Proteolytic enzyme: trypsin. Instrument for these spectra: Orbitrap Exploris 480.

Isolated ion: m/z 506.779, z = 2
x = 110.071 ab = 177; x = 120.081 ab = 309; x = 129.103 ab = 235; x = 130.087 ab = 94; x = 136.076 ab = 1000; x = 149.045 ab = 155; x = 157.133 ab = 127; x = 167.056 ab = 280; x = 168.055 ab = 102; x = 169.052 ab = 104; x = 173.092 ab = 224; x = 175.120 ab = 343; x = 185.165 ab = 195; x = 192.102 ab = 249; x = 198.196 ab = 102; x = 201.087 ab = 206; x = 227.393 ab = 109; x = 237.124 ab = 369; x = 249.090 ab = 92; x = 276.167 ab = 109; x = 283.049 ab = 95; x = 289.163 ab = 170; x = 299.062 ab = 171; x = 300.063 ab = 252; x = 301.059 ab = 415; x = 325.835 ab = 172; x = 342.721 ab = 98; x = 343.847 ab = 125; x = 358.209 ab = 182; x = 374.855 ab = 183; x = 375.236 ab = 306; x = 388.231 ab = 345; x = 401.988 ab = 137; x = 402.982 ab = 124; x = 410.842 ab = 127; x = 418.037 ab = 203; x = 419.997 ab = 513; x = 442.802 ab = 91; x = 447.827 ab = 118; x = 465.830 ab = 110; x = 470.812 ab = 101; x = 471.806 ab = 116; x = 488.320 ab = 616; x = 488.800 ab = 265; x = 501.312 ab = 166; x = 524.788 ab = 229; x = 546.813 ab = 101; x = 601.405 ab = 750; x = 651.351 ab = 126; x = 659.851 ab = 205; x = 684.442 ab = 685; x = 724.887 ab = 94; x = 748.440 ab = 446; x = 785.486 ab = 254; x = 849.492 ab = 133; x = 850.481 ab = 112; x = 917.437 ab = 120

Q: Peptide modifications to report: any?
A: Yes, it carries oxidation on M3.

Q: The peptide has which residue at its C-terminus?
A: Arginine, i.e. R.

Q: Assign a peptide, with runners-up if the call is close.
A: YTM[+15.9949]LLVTR (confident, 99%)

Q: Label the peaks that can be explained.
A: 136.076 is immonium Y | 175.120 is y1 | 237.124 is a2 | 276.167 is y2 | 358.209 is y3-NH3 | 375.236 is y3 | 488.320 is y4 | 601.405 is y5 | 684.442 is y6-CH4SO | 748.440 is y6 | 785.486 is y7-CH4SO | 849.492 is y7

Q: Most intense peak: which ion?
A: m/z 136.076 is labelled immonium Y, which refers to the immonium ion of tyrosine.